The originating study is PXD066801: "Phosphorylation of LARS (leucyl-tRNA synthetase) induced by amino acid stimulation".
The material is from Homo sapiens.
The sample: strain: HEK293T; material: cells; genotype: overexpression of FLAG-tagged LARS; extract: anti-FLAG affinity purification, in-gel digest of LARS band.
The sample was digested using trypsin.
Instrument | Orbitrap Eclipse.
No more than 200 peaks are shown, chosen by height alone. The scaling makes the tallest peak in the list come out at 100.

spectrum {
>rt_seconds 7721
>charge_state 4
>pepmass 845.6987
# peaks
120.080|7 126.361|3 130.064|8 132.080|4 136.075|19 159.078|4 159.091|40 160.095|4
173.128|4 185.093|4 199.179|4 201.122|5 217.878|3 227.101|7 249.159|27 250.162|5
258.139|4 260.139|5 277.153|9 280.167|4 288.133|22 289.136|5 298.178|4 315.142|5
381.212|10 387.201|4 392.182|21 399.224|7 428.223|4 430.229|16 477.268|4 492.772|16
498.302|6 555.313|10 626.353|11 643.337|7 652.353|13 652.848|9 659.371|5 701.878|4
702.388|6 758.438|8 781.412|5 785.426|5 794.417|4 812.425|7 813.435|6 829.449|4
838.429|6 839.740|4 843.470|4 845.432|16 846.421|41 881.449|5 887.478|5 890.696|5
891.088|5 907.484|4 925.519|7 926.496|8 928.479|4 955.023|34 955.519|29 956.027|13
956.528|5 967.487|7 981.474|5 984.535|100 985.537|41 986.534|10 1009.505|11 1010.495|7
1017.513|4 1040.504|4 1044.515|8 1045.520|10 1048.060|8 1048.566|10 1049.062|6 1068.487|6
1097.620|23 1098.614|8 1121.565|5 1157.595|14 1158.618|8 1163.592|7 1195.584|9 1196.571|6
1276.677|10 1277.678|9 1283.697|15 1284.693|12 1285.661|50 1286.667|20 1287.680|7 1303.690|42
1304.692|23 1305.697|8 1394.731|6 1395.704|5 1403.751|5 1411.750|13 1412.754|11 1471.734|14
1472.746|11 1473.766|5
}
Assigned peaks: y4+ (430.229), y6+ (659.371), y7+ (758.438), y8+ (887.478), y9+ (984.535), y9++ (492.772), y10+ (1097.620), y11+ (1283.697), y12+ (1411.750), y17++ (955.023), y18++ (1048.060), b2+ (277.153), b3+ (392.182), b9+ (1044.515), b10+ (1157.595), b11+ (1285.661), b11++ (643.337), b12+ (1471.734), y12-NH3+ (1394.731), a2+ (249.159), internal SL-CO (173.128), internal PS (185.093), internal SL (201.122), internal PE (227.101), internal PSL-H2O (280.167), internal PSL (298.178), internal QW (315.142), internal PSLT (399.224), internal PEVTK (555.313), internal PSLTVQ (626.353), Imm-Y (136.075), Imm-W (159.091), Imm-W 13C (160.095), a2+ 13C (250.162), y17++ 13C (955.519), y17++ 13C2 (956.027), y17++ 13C3 (956.528), y9+ 13C (985.537), y9+ 13C2 (986.534), b9+ 13C (1045.520), y18++ 13C (1048.566), y18++ 13C2 (1049.062), y10+ 13C (1098.614), y11+ 13C (1284.693), b11+ 13C (1286.667), b11+ 13C2 (1287.680), y12+ 13C (1412.754), b12+ 13C (1472.746)
Ranking:
- LYDLVMTHALQWPSLTVQWLPEVTKPEGK (99%)
Calculated monoisotopic mass: 3378.7686 Da
Error: -0.9 ppm
Peptide ends: one end was not made by the enzyme
Order not shown by the fragments: L1-Y2, L4-A9, P13-V17, T24-K25, P26-K29